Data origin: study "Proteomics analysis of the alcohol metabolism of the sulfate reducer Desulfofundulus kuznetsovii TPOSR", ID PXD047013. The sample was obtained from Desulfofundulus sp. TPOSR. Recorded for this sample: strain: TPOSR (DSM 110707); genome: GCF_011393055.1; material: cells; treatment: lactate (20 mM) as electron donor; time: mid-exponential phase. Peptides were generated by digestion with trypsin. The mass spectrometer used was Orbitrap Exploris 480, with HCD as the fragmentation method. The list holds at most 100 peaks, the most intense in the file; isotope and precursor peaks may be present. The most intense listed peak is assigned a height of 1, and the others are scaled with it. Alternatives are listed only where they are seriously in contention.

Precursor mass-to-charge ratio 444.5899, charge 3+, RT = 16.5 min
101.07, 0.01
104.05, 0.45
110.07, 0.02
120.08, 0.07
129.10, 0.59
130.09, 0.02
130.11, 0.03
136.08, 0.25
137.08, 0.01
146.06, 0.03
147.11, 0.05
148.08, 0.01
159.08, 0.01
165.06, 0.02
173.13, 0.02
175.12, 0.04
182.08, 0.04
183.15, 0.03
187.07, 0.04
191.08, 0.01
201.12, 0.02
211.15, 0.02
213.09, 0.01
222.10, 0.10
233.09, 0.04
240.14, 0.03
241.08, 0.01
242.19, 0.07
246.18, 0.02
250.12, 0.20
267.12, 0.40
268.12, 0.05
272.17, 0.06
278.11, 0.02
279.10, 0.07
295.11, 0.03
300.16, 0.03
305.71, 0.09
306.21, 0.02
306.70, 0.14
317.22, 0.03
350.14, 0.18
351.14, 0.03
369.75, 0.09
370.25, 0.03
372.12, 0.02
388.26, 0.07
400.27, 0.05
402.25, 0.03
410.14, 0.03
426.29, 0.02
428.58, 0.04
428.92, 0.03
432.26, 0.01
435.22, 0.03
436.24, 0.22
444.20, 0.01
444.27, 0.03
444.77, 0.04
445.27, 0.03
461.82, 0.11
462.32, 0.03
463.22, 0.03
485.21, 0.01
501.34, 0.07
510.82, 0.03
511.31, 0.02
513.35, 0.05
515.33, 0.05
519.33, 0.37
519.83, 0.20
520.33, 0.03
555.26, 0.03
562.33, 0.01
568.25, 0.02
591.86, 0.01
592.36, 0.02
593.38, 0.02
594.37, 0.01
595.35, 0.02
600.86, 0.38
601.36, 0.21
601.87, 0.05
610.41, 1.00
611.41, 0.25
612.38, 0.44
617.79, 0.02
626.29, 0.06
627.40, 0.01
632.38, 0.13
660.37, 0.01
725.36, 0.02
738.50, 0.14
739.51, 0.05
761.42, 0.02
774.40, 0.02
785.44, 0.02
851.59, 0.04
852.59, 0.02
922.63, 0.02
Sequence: MYDALKPIKPR, 0.99
Mass error: +3.6 ppm | Bonds covered: 10 of 10 | Protein: Transcriptional regulator, GntR family (SAMN02745219_01077, A0A1M6E072) | Position in protein: 1-11 | Residues the ladder does not order: none
What each peak is: 175.12 (y1 +R) | 272.17 (y2 +P) | 400.27 (y3 +K) | 513.35 (y4 +I) | 610.41 (y5 +P) | 305.71 (y5++) | 738.50 (y6 +K) | 369.75 (y6++) | 851.59 (y7 +L) | 426.29 (y7++) | 922.63 (y8 +A) | 461.82 (y8++) | 519.33 (y9++ +D) | 600.86 (y10++ +Y) | 295.11 (b2 +MY) | 410.14 (b3 +D) | 593.38 (y5-NH3) | 510.82 (y9-NH3++) | 591.86 (y10-H2O++) | 267.12 (a2) | 159.08 (int DA-CO) | 183.15 (int PI-CO) | 187.07 (int DA) | 211.15 (int PI) | 242.19 (int LK) | 279.10 (int YD) | 300.16 (int DAL) | 350.14 (int YDA) | 463.22 (int YDAL) | 104.05 (immonium M) | 136.08 (immonium Y) | 137.08 (immonium Y 13C) | 268.12 (a2 13C) | 306.21 (y5++ 13C) | 351.14 (int YDA 13C) | 370.25 (y6++ 13C) | 462.32 (y8++ 13C) | 519.83 (y9++ 13C) | 520.33 (y9++ 13C2) | 601.36 (y10++ 13C) | 601.87 (y10++ 13C2) | 611.41 (y5 13C) | 739.51 (y6 13C) | 852.59 (y7 13C)